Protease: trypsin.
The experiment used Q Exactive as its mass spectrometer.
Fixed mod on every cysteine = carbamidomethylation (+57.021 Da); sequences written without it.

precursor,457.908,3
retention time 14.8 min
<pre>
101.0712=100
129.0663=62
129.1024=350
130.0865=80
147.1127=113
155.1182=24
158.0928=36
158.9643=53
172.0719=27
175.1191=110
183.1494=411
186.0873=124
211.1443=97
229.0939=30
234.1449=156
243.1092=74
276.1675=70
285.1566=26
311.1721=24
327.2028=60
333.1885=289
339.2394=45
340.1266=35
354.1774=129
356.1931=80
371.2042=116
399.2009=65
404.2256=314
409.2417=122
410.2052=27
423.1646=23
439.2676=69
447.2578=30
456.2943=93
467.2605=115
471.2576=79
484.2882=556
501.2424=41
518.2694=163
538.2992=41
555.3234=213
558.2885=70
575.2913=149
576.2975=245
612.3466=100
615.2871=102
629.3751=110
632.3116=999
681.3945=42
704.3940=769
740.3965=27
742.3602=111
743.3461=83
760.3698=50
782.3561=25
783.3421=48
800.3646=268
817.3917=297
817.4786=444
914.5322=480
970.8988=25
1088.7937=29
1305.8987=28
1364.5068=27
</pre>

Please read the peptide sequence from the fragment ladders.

Neutral mass 1370.702 Da (precursor m/z 457.908, 3+).

The y series is read from the C-terminus and starts from water plus a proton (19.018):
y1 175.1191: +156.1013 = R
y2 276.1675: +101.0484 = T
y3 333.1885: +57.0210 = G
y4 404.2256: +71.0371 = A
y5 518.2694: +114.0438 = N
y6 575.2913: +57.0219 = G
y7 632.3116: +57.0203 = G
y8 760.3698: +128.0582 = Q
y9 817.3917: +57.0219 = G
Remainder from the last y ion to MH+: 554.32 = an unresolved gap

Stepping through the b ions from the N-terminus, beginning from a proton (1.007):
b? 371.2042: +370.1969 = an unresolved gap
b? 484.2882: +113.0840 = L/I
b? 555.3234: +71.0352 = A
b? 612.3466: +57.0232 = G

Putting the steps together: <370.1969>LAGQGGNAGTR. This is not a full sequence. Leu and Ile weigh the same, so both are written L.

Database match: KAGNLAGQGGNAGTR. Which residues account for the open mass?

- KAGN: calculated 370.196, observed 370.1969
Its calculated mass is 1370.701 Da, and the precursor gives 1370.702.

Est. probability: 99%
Peaks accounted for:
m/z 175.1191: y1 +R
m/z 276.1675: y2 +T
m/z 333.1885: y3 +G
m/z 404.2256: y4 +A
m/z 518.2694: y5 +N
m/z 575.2913: y6 +G
m/z 632.3116: y7 +G
m/z 760.3698: y8 +Q
m/z 817.3917: y9 +G
m/z 371.2042: b4
m/z 484.2882: b5 +L
m/z 555.3234: b6 +A
m/z 612.3466: b7 +G
m/z 158.0928: y1-NH3
m/z 501.2424: y5-NH3
m/z 615.2871: y7-NH3
m/z 742.3602: y8-H2O
m/z 743.3461: y8-NH3
m/z 800.3646: y9-NH3
m/z 354.1774: b4-NH3
m/z 467.2605: b5-NH3
m/z 538.2992: b6-NH3
m/z 456.2943: a5
m/z 129.0663: int. AG
m/z 172.0719: int. GN
m/z 186.0873: int. GQ
m/z 229.0939: int. GGN
m/z 243.1092: int. AGN
m/z 285.1566: int. GNL
m/z 356.1931: int. AGNL
m/z 101.0712: imm(Q)